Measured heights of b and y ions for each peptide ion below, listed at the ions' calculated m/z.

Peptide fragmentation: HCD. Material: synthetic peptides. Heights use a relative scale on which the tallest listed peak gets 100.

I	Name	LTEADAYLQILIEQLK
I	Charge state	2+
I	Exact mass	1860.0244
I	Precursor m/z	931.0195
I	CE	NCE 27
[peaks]
1517.857  13 y13
1446.820  34 y12
1331.793  23 y11
1260.756  47 y10
1097.693  66 y9
984.609  100 y8
856.550  71 y7
764.346  45 b7
743.466  51 y6
630.382  20 y5
601.283  24 b6
530.246  12 b5
517.298  48 y4
415.219  12 b4
388.255  14 y3
260.197  15 y2
215.139  18 b2

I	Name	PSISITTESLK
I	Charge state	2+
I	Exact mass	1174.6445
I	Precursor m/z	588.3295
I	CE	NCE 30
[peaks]
1078.599  59 y10
991.567  55 y9
916.462  13 b9
878.483  100 y8
791.451  28 y7
678.367  41 y6
577.319  13 y5
476.271  6 y4
385.208  16 b4
347.229  13 y3
298.176  16 b3
260.197  6 y2
185.092  61 b2
147.113  29 y1

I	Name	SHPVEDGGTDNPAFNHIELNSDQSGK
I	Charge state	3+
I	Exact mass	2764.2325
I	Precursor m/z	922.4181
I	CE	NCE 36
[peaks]
1656.798  3 y15
1488.708  4 y13
1341.639  5 y12
1227.596  5 y11
1109.449  7 b11
1090.537  7 y10
1050.983  3 y20(2+)
995.406  5 b10
977.453  13 y9
959.422  4 b18(2+)
848.411  7 y8
828.902  5 y15(2+)
735.327  9 y7
621.284  8 y6
555.228  3 b11(2+)
534.252  6 y5
421.219  4 b4
419.225  9 y4
322.151  4 b3
291.166  14 y3
225.098  100 b2
204.134  9 y2
147.113  5 y1

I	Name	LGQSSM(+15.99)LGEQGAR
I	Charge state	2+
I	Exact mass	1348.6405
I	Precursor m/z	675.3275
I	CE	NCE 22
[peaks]
1236.564  4 y12
1175.536  12 b12
1051.484  98 y10
1047.478  13 b10
964.452  59 y9
919.419  12 b9
877.420  36 y8
790.376  5 b8
733.355  27 b7
730.384  49 y7
620.271  15 b6
618.786  65 y12(2+)
617.300  100 y6
590.275  76 y11(2+)
560.279  15 y5
526.245  9 y10(2+)
473.235  8 b5
431.236  33 y4
386.203  23 b4
303.178  27 y3
299.171  48 b3
246.156  7 y2
175.119  15 y1
171.113  7 b2

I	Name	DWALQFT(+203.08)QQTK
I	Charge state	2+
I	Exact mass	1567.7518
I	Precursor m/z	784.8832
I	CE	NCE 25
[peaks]
1267.653  9 y9
1196.616  9 y8
1083.532  22 y7
955.473  16 y6
808.405  7 y5
761.362  10 b6
614.293  10 b5
504.278  15 y4
486.235  27 b4
376.219  9 y3
373.151  100 b3
302.114  61 b2
248.160  8 y2
147.113  5 y1

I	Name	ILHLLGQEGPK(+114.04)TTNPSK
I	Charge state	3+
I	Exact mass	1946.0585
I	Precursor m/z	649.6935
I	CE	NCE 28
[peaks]
1357.671  6 y12
1172.591  8 y10
1043.548  36 y9
986.527  35 y8
961.547  26 b9
904.525  22 b8
889.474  15 y7
860.952  53 y15(2+)
857.468  9 b15(2+)
808.941  7 b14(2+)
792.423  41 y14(2+)
775.482  16 b7
735.881  34 y13(2+)
679.339  31 y12(2+)
650.872  6 b11(2+)
647.424  5 b6
647.336  49 y6
590.402  21 b5
586.799  9 y10(2+)
546.288  16 y5
522.278  76 y9(2+)
493.767  100 y8(2+)
481.277  5 b9(2+)
477.318  37 b4
452.766  10 b8(2+)
445.241  10 y4
388.245  6 b7(2+)
364.234  64 b3
331.198  42 y3
234.145  7 y2
227.175  14 b2
147.113  39 y1

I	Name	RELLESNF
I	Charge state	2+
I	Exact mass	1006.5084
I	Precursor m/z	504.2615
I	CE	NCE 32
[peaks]
842.437  55 b7
728.394  33 b6
641.362  100 b5
512.319  87 b4
399.235  43 b3
367.161  1 y3
321.184  1 b5(2+)
286.151  7 b2
280.129  9 y2
256.663  2 b4(2+)
166.086  50 y1

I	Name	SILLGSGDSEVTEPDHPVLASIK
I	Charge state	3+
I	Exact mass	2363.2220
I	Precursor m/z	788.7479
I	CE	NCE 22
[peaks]
1306.700  1 y12
1082.560  19 y21(2+)
1076.610  4 y10
1026.018  40 y20(2+)
969.476  100 y19(2+)
940.965  20 y18(2+)
897.449  17 y17(2+)
868.939  4 y16(2+)
811.425  5 y15(2+)
727.471  1 y7
703.388  1 y13(2+)
653.854  2 y12(2+)
571.345  2 b6
538.809  2 y10(2+)
484.313  3 b5
427.292  11 b4
314.207  32 b3
201.123  15 b2

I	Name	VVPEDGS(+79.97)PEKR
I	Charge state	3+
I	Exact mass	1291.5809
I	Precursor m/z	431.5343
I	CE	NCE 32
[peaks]
868.356  21 y7
753.329  20 y6
547.729  37 y9(2+)
529.309  100 y4
303.214  58 y2
265.158  22 y4(2+)
199.144  71 b2
175.119  98 y1

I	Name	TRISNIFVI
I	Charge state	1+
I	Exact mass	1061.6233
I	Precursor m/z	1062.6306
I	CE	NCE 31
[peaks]
961.583  27 y8
931.536  100 b8
832.468  61 b7
572.315  41 b5
371.240  17 b3
258.156  33 b2

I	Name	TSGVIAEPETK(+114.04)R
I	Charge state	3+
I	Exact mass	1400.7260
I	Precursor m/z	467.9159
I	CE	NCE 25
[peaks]
944.480  19 y7
873.442  15 y6
744.400  100 y5
658.341  6 b7
650.846  5 y11(2+)
647.347  16 y4
607.330  7 y10(2+)
529.298  19 b6
518.305  25 y3
472.743  3 y7(2+)
458.261  10 b5
417.257  4 y2
372.704  95 y5(2+)
345.177  11 b4
246.108  6 b3
189.087  17 b2
175.119  4 y1

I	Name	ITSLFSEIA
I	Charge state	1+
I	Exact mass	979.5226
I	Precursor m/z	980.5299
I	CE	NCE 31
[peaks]
891.482  7 b8
778.398  43 b7
649.356  18 b6
566.282  9 y5
562.324  48 b5
419.214  5 y4
415.255  45 b4
332.182  5 y3
302.171  100 b3
215.139  55 b2
203.139  18 y2